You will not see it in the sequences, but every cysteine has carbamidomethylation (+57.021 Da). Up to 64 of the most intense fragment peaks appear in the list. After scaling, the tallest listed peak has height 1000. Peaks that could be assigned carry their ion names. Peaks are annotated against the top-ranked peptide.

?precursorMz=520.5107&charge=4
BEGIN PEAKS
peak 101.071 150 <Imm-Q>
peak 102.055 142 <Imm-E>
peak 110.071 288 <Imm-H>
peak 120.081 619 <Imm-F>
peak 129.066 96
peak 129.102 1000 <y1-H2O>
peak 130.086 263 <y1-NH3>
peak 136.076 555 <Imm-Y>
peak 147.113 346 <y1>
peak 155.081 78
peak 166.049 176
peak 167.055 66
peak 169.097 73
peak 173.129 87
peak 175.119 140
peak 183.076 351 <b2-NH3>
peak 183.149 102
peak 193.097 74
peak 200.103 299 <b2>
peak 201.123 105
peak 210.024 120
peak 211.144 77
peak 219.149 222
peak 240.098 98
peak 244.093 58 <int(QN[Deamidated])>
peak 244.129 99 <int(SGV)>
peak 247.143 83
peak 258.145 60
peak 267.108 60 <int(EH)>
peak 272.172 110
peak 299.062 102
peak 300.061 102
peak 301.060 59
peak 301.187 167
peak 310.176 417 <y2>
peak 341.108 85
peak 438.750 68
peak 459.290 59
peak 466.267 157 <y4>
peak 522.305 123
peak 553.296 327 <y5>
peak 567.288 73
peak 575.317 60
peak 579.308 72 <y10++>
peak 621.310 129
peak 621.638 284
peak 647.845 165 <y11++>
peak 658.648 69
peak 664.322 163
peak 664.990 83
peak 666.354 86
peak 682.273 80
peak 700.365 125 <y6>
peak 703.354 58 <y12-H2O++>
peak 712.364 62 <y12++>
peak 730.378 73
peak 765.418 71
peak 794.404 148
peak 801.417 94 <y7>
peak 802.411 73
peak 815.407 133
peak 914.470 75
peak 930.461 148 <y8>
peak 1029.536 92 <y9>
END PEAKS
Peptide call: AQQN[Deamidated]NVEHKVETFSGVYK
Est. probability: 0.40
Close rivals: AQQNN[Deamidated]VEHKVETFSGVYK, 0.30; AQQ[Deamidated]NNVEHKVETFSGVYK, 0.20; AQQNNVEHKVETFSGVYK with an M+1 precursor, 0.05
From protein: Small ribosomal subunit protein eS7 (RPS7, P62081)
Measured neutral mass: 2078.014 Da

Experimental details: Organism of origin: Homo sapiens. Experimental condition: strain: primary erythroid progenitor (CFU-E) cells; material: whole cell lysate; clinical group: healthy donor; treatment: unstimulated, growth factor deprived; method: label-free LC-MS/MS, Q Exactive. Cleavage enzyme: trypsin. Fragmentation was done with HCD.